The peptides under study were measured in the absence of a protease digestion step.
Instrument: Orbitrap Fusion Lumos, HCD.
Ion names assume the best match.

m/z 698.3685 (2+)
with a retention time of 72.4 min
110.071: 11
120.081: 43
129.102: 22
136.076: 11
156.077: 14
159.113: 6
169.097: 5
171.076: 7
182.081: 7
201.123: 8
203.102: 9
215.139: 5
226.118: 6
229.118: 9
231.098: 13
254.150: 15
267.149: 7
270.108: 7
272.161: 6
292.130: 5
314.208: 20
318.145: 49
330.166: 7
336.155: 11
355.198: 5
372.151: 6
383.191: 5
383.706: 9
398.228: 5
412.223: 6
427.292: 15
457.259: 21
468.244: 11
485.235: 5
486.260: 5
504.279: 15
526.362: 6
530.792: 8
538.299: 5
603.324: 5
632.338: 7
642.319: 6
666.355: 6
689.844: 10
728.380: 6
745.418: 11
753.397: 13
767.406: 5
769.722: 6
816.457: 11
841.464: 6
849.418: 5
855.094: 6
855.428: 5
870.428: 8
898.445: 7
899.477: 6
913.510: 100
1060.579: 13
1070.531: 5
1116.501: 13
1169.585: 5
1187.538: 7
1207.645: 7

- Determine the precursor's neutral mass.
  1394.722 Da; that is (m/z − 1.00728) times 2.

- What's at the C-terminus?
  K, that is, lysine.

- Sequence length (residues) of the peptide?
  13 residues.

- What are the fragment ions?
  504.279 y5 | 632.338 y6 +Q | 745.418 y7 +L | 816.457 y8 +A | 913.510 y9 +P | 457.259 y9 2+ | 1060.579 y10 +F | 530.792 y10 2+ | 1207.645 y11 +F | 336.155 b3 +STF | 129.102 y1-H2O | 171.076 b2-H2O | 318.145 b3-H2O | 169.097 PA internal | 538.299 PALQGA internal | 120.081 immonium F

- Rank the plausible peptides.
  #1 STFFPALQGAQTK [secure, 99%]

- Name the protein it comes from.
  Tryptophan--tRNA ligase, cytoplasmic (WARS1, P23381), residues 337 to 349.

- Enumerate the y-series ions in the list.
  y5, y6, y7, y8, y9, y10 and y11.

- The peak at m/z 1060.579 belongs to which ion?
  The peak at m/z 1060.579 is the ion y10, which here means the last 10 residues (FPALQGAQTK), charge 1+.

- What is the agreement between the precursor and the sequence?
  Theoretical m/z 698.3670; mass error +2.2 ppm.